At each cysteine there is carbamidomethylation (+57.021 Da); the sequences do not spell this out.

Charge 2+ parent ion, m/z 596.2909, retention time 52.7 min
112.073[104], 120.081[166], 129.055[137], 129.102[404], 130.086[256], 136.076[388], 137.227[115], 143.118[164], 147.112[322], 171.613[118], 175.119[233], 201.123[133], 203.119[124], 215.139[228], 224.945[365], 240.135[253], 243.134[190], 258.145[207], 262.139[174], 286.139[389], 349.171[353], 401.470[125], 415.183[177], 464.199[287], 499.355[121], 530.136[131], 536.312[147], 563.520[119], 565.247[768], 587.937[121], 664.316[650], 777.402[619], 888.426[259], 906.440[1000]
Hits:
1. DGIELVTDSDK	almost certain, 99%
Theoretical neutral mass: 1190.5667 Da; Error: +0.5 ppm; Matched intensity: 69%; Observed mass: 1190.567 Da; Residues the ladder does not order: D1-I3
Annotated peaks: 147.112 = y_1 | 262.139 = y_2 | 349.171 = y_3 | 464.199 = y_4 | 565.247 = y_5 | 664.316 = y_6 | 777.402 = y_7 | 906.440 = y_8 | 286.139 = b_3 | 415.183 = b_4 | 129.102 = y_1-H2O | 130.086 = y_1-NH3 | 888.426 = y_8-H2O | 258.145 = a_3 | 201.123 = internal-VT | 215.139 = internal-IE-CO | 243.134 = internal-IE

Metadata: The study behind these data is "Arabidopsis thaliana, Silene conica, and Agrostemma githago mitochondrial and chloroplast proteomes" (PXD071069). The sample: organism: Arabidopsis thaliana; strain: Col-0; material: purified chloroplasts from rosette leaves; time: about 9 weeks after sowing; medium: potting mix, short day (10 h light); extract: PreOmics iST lysis, S-trap tryptic digest. The sample was digested using trypsin. The fragmentation method was HCD, and the measurements were made on Q Exactive HF.